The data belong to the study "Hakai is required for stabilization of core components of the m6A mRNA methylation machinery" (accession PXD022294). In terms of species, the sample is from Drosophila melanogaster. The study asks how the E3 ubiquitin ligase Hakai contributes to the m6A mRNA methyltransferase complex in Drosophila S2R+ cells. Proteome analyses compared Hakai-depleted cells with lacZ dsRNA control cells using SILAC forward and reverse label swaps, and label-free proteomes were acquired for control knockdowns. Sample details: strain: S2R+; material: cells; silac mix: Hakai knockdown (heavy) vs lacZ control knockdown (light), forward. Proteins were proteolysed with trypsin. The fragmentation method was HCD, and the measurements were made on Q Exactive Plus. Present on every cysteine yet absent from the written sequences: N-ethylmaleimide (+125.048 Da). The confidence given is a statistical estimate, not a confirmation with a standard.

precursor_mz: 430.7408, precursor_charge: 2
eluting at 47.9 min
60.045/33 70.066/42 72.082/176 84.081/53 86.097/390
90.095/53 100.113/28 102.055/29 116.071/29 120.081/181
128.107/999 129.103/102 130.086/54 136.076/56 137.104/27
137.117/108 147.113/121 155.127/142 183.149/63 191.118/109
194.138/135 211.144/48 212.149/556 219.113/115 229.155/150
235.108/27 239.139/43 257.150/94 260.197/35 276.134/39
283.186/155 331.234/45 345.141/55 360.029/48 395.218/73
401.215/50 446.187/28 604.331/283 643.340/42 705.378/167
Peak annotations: y1 +K at 147.113 | y2 +I at 260.197 | y3 +A at 331.234 | y6 +GTD at 604.331 | y7 +T at 705.378 | b2 +(+42.01)-IT at 257.150 | y1-H2O at 129.103 | y1-NH3 at 130.086 | b2-H2O at 239.139 | a1 at 128.107 | a2 at 229.155 | int. GTDA at 345.141 | K-NH3 immonium at 84.081 | L/I immonium at 86.097
ID: (+42.01)-ITGTDAIK - 0.90
Chemical formula: C37H65N9O14
Calculated mass: 859.4651 Da
Precursor mass error: +2.3 ppm
Share of listed intensity explained: 52%
Bond coverage: 5 of 7
Protein's organism: Drosophila melanogaster